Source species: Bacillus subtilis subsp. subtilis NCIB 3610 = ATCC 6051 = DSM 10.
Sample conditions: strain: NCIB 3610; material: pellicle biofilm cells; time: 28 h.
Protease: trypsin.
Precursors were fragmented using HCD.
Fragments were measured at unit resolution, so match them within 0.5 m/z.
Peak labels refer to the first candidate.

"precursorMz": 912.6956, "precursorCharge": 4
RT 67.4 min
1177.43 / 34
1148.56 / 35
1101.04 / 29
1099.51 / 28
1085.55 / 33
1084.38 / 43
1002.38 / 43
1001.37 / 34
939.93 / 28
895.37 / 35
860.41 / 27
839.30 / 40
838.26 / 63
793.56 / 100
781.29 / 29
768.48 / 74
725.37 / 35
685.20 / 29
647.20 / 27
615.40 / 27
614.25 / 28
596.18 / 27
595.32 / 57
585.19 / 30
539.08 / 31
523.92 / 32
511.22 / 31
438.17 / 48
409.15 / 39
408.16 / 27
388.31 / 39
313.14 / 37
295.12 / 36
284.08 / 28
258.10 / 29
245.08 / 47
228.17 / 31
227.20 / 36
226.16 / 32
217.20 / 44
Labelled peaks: 409.15: y3+ +SFR; 595.32: y5+ +AD; 781.29: y6+ +W; 838.26: y7+ +G; 1001.37: y8+ +Y; 1148.56: y9+ +F; 793.56: y13++; 227.20: b2+ +LI; 725.37: b7+; 1099.51: b10+ +VDC(+57.02); 1177.43: y20++ or b22-H2O++; 596.18: y5+ 13C; 839.30: y7+ 13C
Possible sequences:
  LIDGLNVVDC(+57.02)PVPQSLLNDPPNEFYGWADSFR | 90%
PTMs: carbamidomethylation on C10; Molecular formula: C165H243N41O51S; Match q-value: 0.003; Source protein: Glucose-6-phosphate 3-dehydrogenase (ntdC, O07564); Residues: 270-301; Species: Bacillus subtilis